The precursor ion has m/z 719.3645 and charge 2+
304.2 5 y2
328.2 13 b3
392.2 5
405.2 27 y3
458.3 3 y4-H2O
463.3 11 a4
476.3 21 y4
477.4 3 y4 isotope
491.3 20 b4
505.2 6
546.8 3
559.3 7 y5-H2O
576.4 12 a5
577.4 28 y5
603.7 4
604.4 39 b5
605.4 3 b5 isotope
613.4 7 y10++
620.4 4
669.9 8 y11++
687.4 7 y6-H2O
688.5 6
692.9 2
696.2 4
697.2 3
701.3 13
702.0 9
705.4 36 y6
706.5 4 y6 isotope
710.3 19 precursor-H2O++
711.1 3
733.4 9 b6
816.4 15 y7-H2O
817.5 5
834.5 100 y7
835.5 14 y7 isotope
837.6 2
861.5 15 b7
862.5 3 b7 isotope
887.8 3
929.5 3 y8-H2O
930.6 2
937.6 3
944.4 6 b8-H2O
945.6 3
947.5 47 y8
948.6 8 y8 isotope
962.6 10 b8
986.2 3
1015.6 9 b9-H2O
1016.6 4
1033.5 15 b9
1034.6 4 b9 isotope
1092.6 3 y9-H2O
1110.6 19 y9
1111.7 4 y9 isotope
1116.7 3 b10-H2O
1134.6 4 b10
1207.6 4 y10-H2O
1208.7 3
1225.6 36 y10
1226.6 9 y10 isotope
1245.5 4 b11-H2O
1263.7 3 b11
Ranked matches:
1) VLDYIEQTATER [high]
Modified residues: none | Precursor mass error: -0.2 ppm | Explained intensity: 87% | Species: Haloferax volcanii | Residues whose order the peaks leave open: none

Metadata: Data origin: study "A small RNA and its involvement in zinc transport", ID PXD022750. The specimen is from Haloferax volcanii. Recorded for this sample: strain: H66; genotype: wild type; material: cells; extract: cytosolic fraction; medium: Hv-Ca medium with uracil; time: exponential phase (OD650 0.6-0.74). Proteins were proteolysed with trypsin. Data were collected with CID fragmentation on LTQ Orbitrap Velos. Fragments were measured at unit resolution, so match them within 0.5 m/z.